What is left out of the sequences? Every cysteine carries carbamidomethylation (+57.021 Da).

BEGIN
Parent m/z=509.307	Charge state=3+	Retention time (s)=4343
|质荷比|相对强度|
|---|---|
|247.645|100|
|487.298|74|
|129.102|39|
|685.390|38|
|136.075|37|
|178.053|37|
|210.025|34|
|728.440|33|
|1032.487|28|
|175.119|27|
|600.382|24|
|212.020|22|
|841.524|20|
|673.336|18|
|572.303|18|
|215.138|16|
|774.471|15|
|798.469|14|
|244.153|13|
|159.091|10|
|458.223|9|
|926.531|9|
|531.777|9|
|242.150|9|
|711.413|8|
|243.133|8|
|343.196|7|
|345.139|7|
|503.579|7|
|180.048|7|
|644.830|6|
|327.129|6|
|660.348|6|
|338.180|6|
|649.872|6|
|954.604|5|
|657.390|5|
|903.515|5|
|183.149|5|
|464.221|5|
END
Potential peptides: {"VAGKEVTIKVPAGTR": 0.60}
Fragment matches:
175.12,y1
728.44,y7
841.52,y8
685.39,b7
343.20,b7++
798.47,b8
711.41,y7-NH3
657.39,a7

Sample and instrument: Species in the dataset: Homo sapiens and Mus musculus. The protease used was trypsin. Measurements were performed with Q Exactive as the instrument.